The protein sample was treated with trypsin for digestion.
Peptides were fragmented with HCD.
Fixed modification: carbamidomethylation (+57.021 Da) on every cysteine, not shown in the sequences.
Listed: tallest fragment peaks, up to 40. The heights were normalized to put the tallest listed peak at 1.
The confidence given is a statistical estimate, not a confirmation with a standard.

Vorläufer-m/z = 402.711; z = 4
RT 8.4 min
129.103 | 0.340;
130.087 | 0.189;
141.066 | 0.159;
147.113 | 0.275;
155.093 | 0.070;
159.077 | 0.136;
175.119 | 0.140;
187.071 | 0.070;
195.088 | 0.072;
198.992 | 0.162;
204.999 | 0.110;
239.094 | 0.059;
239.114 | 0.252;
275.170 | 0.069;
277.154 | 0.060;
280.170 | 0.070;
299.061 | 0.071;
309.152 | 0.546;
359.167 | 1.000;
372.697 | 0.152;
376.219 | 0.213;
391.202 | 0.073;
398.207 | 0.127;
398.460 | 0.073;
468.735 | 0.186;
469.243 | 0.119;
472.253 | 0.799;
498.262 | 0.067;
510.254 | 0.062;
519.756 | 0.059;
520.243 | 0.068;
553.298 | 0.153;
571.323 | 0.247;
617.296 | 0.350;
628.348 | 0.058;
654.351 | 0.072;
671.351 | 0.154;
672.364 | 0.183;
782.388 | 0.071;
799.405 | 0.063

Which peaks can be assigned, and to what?
mz,ion
147.11,y1
275.17,y3
376.22,y4
671.35,y7
799.41,y8
468.74,y9++
359.17,b3
472.25,b4
571.32,b5
672.36,b6
469.24,b8++
129.10,y1-H2O
130.09,y1-NH3
782.39,y8-NH3
391.20,y8-H2O++
510.25,y10-H2O++
553.30,b5-H2O
277.15,b5-H2O++
654.35,b6-H2O
398.21,parent-H2O++++
398.46,parent-NH3++++
141.07,int(GT-H2O)
159.08,int(GT)
239.11,int(TH)

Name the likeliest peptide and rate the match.
1. RSDLVTHQGTHTGAK (99%)

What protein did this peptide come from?
Transcriptional repressor RHIT (ZNF205, O95201), residues 404 to 418.